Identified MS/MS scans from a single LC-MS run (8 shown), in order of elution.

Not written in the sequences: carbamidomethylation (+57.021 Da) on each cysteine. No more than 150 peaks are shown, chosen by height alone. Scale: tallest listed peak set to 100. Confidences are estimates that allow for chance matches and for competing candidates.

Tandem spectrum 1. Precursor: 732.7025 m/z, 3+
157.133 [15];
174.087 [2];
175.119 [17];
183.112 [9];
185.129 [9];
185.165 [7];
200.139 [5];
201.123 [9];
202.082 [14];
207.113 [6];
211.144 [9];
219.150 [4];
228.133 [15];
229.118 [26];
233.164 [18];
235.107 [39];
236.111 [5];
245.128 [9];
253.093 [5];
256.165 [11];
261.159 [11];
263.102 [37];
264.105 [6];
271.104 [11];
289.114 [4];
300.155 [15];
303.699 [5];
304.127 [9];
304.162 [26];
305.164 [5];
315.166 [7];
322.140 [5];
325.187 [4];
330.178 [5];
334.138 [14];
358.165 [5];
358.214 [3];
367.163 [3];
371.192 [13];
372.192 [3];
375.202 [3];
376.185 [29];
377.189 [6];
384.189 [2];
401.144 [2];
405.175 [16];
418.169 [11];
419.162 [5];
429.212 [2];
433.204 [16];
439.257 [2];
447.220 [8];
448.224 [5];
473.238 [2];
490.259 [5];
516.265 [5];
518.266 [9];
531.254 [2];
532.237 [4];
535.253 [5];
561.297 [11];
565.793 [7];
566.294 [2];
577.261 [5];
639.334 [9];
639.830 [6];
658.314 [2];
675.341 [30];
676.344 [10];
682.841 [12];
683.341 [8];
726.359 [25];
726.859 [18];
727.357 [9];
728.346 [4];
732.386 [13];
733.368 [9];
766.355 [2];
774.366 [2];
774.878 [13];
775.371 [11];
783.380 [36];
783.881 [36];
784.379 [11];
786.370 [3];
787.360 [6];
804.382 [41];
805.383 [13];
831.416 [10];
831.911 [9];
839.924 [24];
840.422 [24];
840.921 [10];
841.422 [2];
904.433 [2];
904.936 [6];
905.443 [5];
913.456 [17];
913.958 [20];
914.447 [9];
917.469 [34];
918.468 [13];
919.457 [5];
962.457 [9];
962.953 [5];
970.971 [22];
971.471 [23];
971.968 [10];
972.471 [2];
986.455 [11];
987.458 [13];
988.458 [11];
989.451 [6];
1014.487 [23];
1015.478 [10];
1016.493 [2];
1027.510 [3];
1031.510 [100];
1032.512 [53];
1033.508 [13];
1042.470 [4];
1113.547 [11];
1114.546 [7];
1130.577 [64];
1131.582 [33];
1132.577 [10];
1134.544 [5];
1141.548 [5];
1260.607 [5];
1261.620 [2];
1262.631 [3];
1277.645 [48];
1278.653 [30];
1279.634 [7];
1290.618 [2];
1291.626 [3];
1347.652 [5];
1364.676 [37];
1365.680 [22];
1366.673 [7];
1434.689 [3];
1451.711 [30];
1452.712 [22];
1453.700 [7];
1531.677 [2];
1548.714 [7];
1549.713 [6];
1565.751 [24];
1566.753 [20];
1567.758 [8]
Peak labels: 175.119 -> y1; 304.162 -> y2; 433.204 -> y3; 561.297 -> y4; 675.341 -> y5; 804.382 -> y6; 917.469 -> y7; 1031.510 -> y8; 1130.577 -> y9; 565.793 -> y9(2+); 1277.645 -> y10; 1364.676 -> y11; 682.841 -> y11(2+); 1451.711 -> y12; 726.359 -> y12(2+); 1565.751 -> y13; 783.380 -> y13(2+); 839.924 -> y14(2+); 913.456 -> y15(2+); 970.971 -> y16(2+); 1027.510 -> y17(2+); 256.165 -> b3; 371.192 -> b4; 919.457 -> b9; 1279.634 -> b12; 658.314 -> y5-17; 786.370 -> y6-18; 787.360 -> y6-17; 1014.487 -> y8-17; 1113.547 -> y9-17; 1347.652 -> y11-17; 1434.689 -> y12-17; 1548.714 -> y13-17; 831.416 -> y14-17(2+); 904.936 -> y15-17(2+); 962.457 -> y16-17(2+); 157.133 -> internal AI-28; 174.087 -> internal NS-28; 185.129 -> internal AI; 200.139 -> internal LN-28; 201.123 -> internal ID-28; 202.082 -> internal NS; 207.113 -> internal SF-28; 228.133 -> internal LN; 229.118 -> internal ID; 233.164 -> internal FL-28; 235.107 -> internal SF; 261.159 -> internal FL; 263.102 -> internal DF; 271.104 -> internal NSS-18; 289.114 -> internal NSS; 300.155 -> internal AID; 304.127 -> internal SSF-18; 315.166 -> internal LNS; 322.140 -> internal SSF; 375.202 -> internal FLN; 376.185 -> internal IDF; 447.220 -> internal AIDF; 236.111 -> internal SF iso1; 264.105 -> internal DF iso1; 305.164 -> y2 iso1; 372.192 -> b4 iso1; 377.189 -> internal IDF iso1; 448.224 -> internal AIDF iso1; 566.294 -> y9(2+) iso1; 676.344 -> y5 iso1; 683.341 -> y11(2+) iso1; 726.859 -> y12(2+) iso1; 727.357 -> y12(2+) iso2; 783.881 -> y13(2+) iso1; 784.379 -> y13(2+) iso2; 805.383 -> y6 iso1; 831.911 -> y14-17(2+) iso1; 840.422 -> y14(2+) iso1; 840.921 -> y14(2+) iso2; 841.422 -> y14(2+) iso3; 905.443 -> y15-17(2+) iso1; 913.958 -> y15(2+) iso1; 918.468 -> y7 iso1; 962.953 -> y16-17(2+) iso1; 971.471 -> y16(2+) iso1; 971.968 -> y16(2+) iso2; 972.471 -> y16(2+) iso3; 1032.512 -> y8 iso1; 1033.508 -> y8 iso2; 1114.546 -> y9-17 iso1; 1131.582 -> y9 iso1; 1132.577 -> y9 iso2; 1278.653 -> y10 iso1; 1365.680 -> y11 iso1; 1366.673 -> y11 iso2; 1452.712 -> y12 iso1; 1549.713 -> y13-17 iso1; 1566.753 -> y13 iso1; 1567.758 -> y13 iso2
Suggested sequence: AAIDFLNSSFVNLENKEER (almost certain, 99%)
Formula: C96H150N26O33 | Share of listed intensity explained: 82% | Protein's organism: Streptococcus mutans | Neutral mass: 2195.086 Da

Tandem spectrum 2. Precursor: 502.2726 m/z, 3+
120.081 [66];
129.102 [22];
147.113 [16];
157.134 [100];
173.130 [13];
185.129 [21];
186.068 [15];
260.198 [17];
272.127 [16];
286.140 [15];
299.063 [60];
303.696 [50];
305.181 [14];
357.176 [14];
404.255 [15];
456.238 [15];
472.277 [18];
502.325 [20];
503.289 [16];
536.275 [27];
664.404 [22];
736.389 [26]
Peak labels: 147.113 -> y1; 260.198 -> y2; 536.275 -> y4; 736.389 -> y6; 185.129 -> b2; 456.238 -> b5; 129.102 -> y1-18; 472.277 -> y4-64; 157.134 -> a2; 286.140 -> internal DGL; 357.176 -> internal DGLA
Suggested sequence: AIVDGLAESIM[+15.9949]ELK (highly likely, 90%)
Formula: C65H113N15O23S | Share of listed intensity explained: 49% | Protein's organism: Streptococcus mutans | Neutral mass: 1503.796 Da

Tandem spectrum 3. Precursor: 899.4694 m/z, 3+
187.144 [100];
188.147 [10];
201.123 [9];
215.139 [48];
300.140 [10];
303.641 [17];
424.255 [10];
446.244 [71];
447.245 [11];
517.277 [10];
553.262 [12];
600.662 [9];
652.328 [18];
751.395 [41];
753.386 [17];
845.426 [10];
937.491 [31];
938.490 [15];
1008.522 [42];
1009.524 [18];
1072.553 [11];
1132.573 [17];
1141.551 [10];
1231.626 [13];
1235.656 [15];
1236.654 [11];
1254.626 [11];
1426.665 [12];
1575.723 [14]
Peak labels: 553.262 -> y4; 652.328 -> y5; 751.395 -> y6; 937.491 -> y8; 1008.522 -> y9; 1235.656 -> y12; 1132.573 -> b10; 1231.626 -> b11; 1072.553 -> b21(2+); 938.490 -> y8 iso1; 1009.524 -> y9 iso1; 1236.654 -> y12 iso1
Suggested sequence: KPIYPSVDTMVTEGGLASVVVDQYK (highly likely, 90%)
Formula: C121H194N28O39S | Share of listed intensity explained: 39% | Protein's organism: Streptococcus mutans | Neutral mass: 2695.386 Da

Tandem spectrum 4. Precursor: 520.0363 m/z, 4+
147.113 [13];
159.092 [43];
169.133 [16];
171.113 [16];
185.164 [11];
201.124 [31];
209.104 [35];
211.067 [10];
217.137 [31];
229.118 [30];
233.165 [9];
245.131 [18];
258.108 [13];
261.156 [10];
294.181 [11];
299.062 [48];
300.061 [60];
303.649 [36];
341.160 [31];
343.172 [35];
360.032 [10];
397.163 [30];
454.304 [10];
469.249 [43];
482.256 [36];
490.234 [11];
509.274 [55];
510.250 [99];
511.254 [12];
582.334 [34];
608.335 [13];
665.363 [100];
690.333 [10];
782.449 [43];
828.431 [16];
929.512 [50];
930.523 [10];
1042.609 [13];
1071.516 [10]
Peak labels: 147.113 -> y1; 261.156 -> y3; 469.249 -> y5; 582.334 -> y6; 782.449 -> y8; 929.512 -> y9; 1042.609 -> y10; 209.104 -> b2; 397.163 -> b4; 510.250 -> b5; 690.333 -> b7-18; 482.256 -> a5; 511.254 -> b5 iso1; 930.523 -> y9 iso1
Suggested sequence: HAMGIPTVEVIFTVLHAGGK (almost certain, 99%)
Formula: C95H153N25O25S | Share of listed intensity explained: 39% | Protein's organism: Streptococcus mutans | Neutral mass: 2076.116 Da

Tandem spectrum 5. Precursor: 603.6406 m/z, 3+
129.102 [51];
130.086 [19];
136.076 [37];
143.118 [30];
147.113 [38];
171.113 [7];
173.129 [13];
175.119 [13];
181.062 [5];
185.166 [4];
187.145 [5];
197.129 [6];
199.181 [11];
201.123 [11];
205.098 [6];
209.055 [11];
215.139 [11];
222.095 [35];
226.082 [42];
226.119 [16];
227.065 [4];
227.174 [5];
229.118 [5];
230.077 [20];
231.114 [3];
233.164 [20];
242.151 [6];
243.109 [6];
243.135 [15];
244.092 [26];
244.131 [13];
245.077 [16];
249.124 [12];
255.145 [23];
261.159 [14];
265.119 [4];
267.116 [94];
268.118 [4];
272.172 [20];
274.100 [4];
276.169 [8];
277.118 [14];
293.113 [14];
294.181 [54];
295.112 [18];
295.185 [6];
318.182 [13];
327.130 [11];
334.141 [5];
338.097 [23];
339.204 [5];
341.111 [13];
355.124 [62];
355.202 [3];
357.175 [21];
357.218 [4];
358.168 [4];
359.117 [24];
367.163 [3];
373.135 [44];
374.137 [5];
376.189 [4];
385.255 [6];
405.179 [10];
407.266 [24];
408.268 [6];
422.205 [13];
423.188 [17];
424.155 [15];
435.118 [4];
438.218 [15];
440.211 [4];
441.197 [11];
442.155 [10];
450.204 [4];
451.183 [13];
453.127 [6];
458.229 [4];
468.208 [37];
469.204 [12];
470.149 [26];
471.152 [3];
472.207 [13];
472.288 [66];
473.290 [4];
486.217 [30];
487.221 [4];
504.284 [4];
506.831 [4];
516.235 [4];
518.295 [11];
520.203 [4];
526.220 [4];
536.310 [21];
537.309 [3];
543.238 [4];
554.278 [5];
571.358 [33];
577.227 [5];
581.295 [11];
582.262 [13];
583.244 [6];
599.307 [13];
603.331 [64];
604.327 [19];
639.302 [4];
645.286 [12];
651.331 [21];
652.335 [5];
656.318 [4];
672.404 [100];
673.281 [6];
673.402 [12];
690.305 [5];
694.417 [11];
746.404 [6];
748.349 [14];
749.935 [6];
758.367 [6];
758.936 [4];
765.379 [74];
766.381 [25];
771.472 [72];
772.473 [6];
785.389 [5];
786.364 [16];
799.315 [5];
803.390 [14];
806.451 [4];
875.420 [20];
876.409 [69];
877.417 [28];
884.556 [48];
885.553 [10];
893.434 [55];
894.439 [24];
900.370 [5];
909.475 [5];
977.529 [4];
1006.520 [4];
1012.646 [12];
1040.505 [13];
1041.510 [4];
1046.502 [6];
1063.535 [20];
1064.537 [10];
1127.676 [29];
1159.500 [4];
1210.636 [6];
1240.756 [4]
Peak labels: 147.113 -> y1; 294.181 -> y2; 407.266 -> y3; 536.310 -> y4; 651.331 -> y5; 765.379 -> y6; 893.434 -> y7; 1006.520 -> y8; 1063.535 -> y9; 244.092 -> b2; 373.135 -> b3; 486.217 -> b4; 599.307 -> b5; 803.390 -> b7; 129.102 -> y1-18; 130.086 -> y1-17; 276.169 -> y2-18; 518.295 -> y4-18; 748.349 -> y6-17; 875.420 -> y7-18; 876.409 -> y7-17; 438.218 -> y7-18(2+); 1046.502 -> y9-17; 226.082 -> b2-18; 227.065 -> b2-17; 355.124 -> b3-18; 468.208 -> b4-18; 581.295 -> b5-18; 785.389 -> b7-18; 786.364 -> b7-17; 318.182 -> internal IFG; 341.111 -> internal NDE-18; 357.175 -> internal NEL; 359.117 -> internal NDE; 472.207 -> internal NDEL; 295.185 -> y2 iso1; 374.137 -> b3 iso1; 408.268 -> y3 iso1; 487.221 -> b4 iso1; 537.309 -> y4 iso1; 652.335 -> y5 iso1; 766.381 -> y6 iso1; 877.417 -> y7-17 iso1; 894.439 -> y7 iso1; 1064.537 -> y9 iso1
Suggested sequence: ENELIFGIQNDELFK (almost certain, 99%)
Formula: C82H125N19O27 | Share of listed intensity explained: 42% | Protein's organism: Streptococcus mutans | Neutral mass: 1807.900 Da
Probable second peptide in the scan: MYEFLDKLVTVSLPR (3+, m/z 604.33): 175.119 -> y1; 272.172 -> y2; 295.112 -> b2; 385.255 -> y3; 424.155 -> b3; 472.288 -> y4; 571.358 -> y5; 672.404 -> y6; 771.472 -> y7; 884.556 -> y8; 1012.646 -> y9; 1040.505 -> b8; 1127.676 -> y10; 1240.756 -> y11

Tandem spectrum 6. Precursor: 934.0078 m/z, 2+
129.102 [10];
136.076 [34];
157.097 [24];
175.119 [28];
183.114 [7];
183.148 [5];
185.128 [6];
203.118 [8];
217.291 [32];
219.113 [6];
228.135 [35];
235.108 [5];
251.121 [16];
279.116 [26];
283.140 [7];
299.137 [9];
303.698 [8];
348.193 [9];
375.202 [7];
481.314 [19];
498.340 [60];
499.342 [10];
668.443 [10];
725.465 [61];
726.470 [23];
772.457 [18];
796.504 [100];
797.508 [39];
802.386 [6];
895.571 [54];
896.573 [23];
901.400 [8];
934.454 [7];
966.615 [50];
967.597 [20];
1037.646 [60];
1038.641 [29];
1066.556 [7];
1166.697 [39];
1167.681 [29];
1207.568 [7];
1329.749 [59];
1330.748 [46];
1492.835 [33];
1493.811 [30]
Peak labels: 175.119 -> y1; 498.340 -> y4; 668.443 -> y6; 725.465 -> y7; 796.504 -> y8; 895.571 -> y9; 966.615 -> y10; 1037.646 -> y11; 1166.697 -> y12; 1329.749 -> y13; 157.097 -> b2; 228.135 -> b3; 375.202 -> b4; 901.400 -> b8; 481.314 -> y4-17; 129.102 -> a2; 219.113 -> internal AF; 136.076 -> imm. Y; 499.342 -> y4 iso1; 726.470 -> y7 iso1; 797.508 -> y8 iso1; 896.573 -> y9 iso1; 1038.641 -> y11 iso1; 1330.748 -> y13 iso1
Suggested sequence: GVAFYYEAAVAGGIPILR (almost certain, 99%)
Formula: C89H135N21O23 | Share of listed intensity explained: 74% | Protein's organism: Streptococcus mutans | Neutral mass: 1866.001 Da

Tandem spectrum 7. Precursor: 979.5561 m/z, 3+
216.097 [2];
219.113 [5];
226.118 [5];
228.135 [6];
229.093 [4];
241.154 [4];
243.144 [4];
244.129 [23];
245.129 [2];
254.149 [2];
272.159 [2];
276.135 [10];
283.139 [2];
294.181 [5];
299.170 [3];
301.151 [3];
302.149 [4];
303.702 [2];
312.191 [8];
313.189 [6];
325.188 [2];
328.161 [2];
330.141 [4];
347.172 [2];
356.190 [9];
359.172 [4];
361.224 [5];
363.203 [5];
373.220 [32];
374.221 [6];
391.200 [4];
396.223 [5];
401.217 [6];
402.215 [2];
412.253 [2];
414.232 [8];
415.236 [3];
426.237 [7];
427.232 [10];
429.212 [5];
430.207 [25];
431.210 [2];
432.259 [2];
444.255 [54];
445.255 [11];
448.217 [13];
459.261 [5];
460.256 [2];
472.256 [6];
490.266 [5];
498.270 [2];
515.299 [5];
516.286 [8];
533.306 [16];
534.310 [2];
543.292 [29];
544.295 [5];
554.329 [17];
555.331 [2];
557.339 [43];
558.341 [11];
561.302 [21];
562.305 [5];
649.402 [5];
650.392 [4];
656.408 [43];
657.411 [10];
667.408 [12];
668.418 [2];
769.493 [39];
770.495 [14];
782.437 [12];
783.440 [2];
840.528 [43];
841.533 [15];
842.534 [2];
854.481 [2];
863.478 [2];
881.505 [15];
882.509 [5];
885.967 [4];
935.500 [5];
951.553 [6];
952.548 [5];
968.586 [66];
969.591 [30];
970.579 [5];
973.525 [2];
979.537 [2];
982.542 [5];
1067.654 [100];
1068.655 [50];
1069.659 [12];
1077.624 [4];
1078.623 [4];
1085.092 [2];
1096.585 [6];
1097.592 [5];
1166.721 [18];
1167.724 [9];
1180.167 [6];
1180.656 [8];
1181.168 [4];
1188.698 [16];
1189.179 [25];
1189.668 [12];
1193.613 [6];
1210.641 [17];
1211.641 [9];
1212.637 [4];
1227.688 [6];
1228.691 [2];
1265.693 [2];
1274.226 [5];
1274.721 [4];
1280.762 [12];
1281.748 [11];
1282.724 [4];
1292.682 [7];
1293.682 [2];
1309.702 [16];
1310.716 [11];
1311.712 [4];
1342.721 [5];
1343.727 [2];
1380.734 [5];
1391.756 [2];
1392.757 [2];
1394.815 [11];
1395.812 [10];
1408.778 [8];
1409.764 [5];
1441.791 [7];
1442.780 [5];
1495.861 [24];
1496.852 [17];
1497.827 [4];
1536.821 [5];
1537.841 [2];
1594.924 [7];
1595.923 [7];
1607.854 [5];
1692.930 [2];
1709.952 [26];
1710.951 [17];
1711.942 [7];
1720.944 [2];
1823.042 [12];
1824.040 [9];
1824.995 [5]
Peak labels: 373.220 -> y3; 444.255 -> y4; 557.339 -> y5; 656.408 -> y6; 769.493 -> y7; 840.528 -> y8; 968.586 -> y9; 1067.654 -> y10; 1166.721 -> y11; 1280.762 -> y12; 1394.815 -> y13; 1495.861 -> y14; 1594.924 -> y15; 1709.952 -> y16; 1823.042 -> y17; 1188.698 -> y22(2+); 244.129 -> b3; 391.200 -> b4; 448.217 -> b5; 561.302 -> b6; 1342.721 -> b13; 1441.791 -> b14; 885.967 -> b17(2+); 935.500 -> b18(2+); 1282.724 -> b25(2+); 356.190 -> y3-17; 427.232 -> y4-17; 412.253 -> y8-17(2+); 951.553 -> y9-17; 1692.930 -> y16-17; 1180.167 -> y22-17(2+); 226.118 -> b3-18; 430.207 -> b5-18; 543.292 -> b6-18; 854.481 -> b9-18; 1274.226 -> b25-17(2+); 363.203 -> a4; 533.306 -> a6; 216.097 -> internal TN; 219.113 -> internal AF; 228.135 -> internal LN; 229.093 -> internal NN; 243.144 -> internal NK; 276.135 -> internal AFG; 294.181 -> internal LPT-18; 299.170 -> internal VQA; 312.191 -> internal LPT; 313.189 -> internal NVV; 328.161 -> internal NNV; 330.141 -> internal TNN; 347.172 -> internal AAFG; 415.236 -> internal FGLP; 429.212 -> internal VTNN; 554.329 -> internal PTLNK; 667.408 -> internal PTLNKI; 245.129 -> b3 iso1; 374.221 -> y3 iso1; 431.210 -> b5-18 iso1; 445.255 -> y4 iso1; 534.310 -> a6 iso1; 544.295 -> b6-18 iso1; 555.331 -> internal PTLNK iso1; 558.341 -> y5 iso1; 562.305 -> b6 iso1; 657.411 -> y6 iso1; 770.495 -> y7 iso1; 841.533 -> y8 iso1; 842.534 -> y8 iso2; 969.591 -> y9 iso1; 1068.655 -> y10 iso1; 1069.659 -> y10 iso2; 1167.724 -> y11 iso1; 1274.721 -> b25-17(2+) iso1; 1343.727 -> b13 iso1; 1395.812 -> y13 iso1; 1496.852 -> y14 iso1; 1595.923 -> y15 iso1; 1710.951 -> y16 iso1; 1711.942 -> y16 iso2; 1824.040 -> y17 iso1
Suggested sequence: TAAFGLPTLNKIDVTNNVVQALVIAPTR (almost certain, 99%)
Formula: C132H222N36O39 | Share of listed intensity explained: 74% | Protein's organism: Streptococcus mutans | Neutral mass: 2935.646 Da

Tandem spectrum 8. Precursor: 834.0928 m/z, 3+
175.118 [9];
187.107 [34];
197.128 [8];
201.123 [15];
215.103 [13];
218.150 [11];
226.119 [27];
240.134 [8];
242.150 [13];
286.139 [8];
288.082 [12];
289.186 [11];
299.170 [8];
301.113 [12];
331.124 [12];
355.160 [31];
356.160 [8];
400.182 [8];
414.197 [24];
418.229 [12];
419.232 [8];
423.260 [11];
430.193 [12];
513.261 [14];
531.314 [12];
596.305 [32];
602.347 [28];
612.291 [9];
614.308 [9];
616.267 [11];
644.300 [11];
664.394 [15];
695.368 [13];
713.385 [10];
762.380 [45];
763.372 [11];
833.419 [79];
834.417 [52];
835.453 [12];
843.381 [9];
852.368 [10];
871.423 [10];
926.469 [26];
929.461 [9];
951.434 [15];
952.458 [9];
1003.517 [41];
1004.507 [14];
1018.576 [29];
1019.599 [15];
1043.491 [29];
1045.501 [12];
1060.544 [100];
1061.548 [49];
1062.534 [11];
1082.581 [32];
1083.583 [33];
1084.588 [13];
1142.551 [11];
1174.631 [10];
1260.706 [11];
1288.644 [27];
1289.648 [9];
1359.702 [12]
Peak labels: 218.150 -> y2; 289.186 -> y3; 418.229 -> y4; 531.314 -> y5; 602.347 -> y6; 762.380 -> y7; 1003.517 -> y10; 1060.544 -> y11; 1288.644 -> y13; 1359.702 -> y14; 201.123 -> y2-17; 929.461 -> y9-17; 596.305 -> b6-17; 695.368 -> b7-17; 242.150 -> internal GLA; 286.139 -> internal VAD; 299.170 -> internal GQL; 331.124 -> internal SEN; 400.182 -> internal NVAD; 414.197 -> internal ENVA; 430.193 -> internal VSEN; 1061.548 -> y11 iso1; 1289.648 -> y13 iso1
Suggested sequence: VNGQLTVSENVADLGGLACALEAAK (highly likely, 90%)
Formula: C105H178N30O38S | Share of listed intensity explained: 42% | Neutral mass: 2499.257 Da

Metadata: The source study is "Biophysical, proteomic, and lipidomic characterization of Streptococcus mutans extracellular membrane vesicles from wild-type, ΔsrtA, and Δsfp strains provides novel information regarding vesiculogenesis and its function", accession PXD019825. The sample is from Streptococcus mutans serotype C. Recorded for this sample: material: cytoplasmic membrane; medium: Terleckyj defined medium; genotype: srtA deletion. Cleavage enzyme: trypsin. The mass spectrometer was Q Exactive HF.